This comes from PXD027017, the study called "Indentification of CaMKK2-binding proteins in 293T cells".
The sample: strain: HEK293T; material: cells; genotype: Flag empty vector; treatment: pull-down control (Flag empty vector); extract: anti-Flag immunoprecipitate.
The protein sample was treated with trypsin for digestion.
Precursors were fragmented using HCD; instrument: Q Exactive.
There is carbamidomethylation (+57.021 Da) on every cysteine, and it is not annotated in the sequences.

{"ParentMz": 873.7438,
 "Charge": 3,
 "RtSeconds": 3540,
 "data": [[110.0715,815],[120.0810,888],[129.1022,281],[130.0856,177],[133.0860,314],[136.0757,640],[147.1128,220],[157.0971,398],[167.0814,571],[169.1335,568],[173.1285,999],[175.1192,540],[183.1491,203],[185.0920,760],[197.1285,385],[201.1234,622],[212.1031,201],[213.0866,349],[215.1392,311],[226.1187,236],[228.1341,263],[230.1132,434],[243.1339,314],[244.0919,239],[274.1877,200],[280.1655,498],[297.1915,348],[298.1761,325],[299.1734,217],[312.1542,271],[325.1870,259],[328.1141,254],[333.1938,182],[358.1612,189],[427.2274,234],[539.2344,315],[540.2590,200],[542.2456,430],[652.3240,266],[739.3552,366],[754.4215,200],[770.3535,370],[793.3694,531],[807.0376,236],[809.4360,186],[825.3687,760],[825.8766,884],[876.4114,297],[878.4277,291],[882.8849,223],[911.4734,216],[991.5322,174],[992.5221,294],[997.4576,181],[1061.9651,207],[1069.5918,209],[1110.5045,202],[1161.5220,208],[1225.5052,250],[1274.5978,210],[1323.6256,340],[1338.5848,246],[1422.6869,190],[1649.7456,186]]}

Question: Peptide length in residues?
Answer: A total of 23 residues.

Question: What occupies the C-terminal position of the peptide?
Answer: R = arginine.

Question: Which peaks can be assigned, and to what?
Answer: y1 at 175.1192, y4 at 539.2344, y5 at 652.3240, y6 at 739.3552, y7 at 876.4114, y10 at 1225.5052, y11 at 1338.5848, y14 at 1649.7456, y14^2 at 825.3687, y15^2 at 882.8849, y20^2 at 1161.5220, y21^3 at 807.0376, b2 at 201.1234, b3 at 298.1761, y11-CH4SO at 1274.5978, y14-CH4SO^2 at 793.3694, b3-H2O at 280.1655, a2 at 173.1285, internal PDV at 312.1542, internal DPD at 328.1141, internal LED at 358.1612, internal PSLED at 542.2456, Imm-H at 110.0715, Imm-F at 120.0810, y14^2 M+1 at 825.8766

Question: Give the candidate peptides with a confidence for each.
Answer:
1. SLPSLEDIDPDVLDSM[+15.9949]HSLGCFR, 0.99